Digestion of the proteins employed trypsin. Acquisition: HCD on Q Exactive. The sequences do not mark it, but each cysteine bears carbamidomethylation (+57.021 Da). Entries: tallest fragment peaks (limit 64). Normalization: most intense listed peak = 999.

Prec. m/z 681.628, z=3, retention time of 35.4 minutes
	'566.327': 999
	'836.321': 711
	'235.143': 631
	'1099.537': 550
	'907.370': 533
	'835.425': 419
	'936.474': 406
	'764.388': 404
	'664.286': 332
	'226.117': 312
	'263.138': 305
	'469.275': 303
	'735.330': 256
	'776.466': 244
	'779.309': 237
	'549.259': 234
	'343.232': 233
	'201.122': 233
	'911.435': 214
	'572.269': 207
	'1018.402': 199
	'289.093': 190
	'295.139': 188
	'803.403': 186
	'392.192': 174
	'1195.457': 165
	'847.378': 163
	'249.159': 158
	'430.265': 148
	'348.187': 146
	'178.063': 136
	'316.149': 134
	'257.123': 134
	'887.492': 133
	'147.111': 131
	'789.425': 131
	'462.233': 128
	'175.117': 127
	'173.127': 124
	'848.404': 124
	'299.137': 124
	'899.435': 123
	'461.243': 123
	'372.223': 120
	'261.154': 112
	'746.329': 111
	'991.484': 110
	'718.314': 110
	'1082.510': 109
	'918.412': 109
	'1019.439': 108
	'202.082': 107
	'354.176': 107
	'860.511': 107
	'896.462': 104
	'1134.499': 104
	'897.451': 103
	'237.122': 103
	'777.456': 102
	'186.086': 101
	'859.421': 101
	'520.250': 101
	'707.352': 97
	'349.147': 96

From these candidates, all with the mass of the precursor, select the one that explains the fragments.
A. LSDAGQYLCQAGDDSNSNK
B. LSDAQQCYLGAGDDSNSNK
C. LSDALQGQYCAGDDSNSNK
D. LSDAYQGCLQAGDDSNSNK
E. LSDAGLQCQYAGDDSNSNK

It is A, LSDAGQYLCQAGDDSNSNK. b and y ions that find a matching peak: 14 for A, 10 for B, 10 for C, 11 for D and 10 for E.

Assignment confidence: near certain, 99%
Fragment assignments: 147.11 is y1, 173.13 is a2, 201.12 is b2, 257.12 is internal AGQ, 261.15 is y2, 316.15 is b3, 348.19 is y3, 349.15 is internal GQY, 462.23 is y4, 549.26 is y5, 572.27 is b6, 664.29 is y6, 735.33 is b7, 779.31 is y7, 836.32 is y8, 848.40 is b8, 907.37 is y9, 1018.40 is y10-NH3, 1195.46 is y11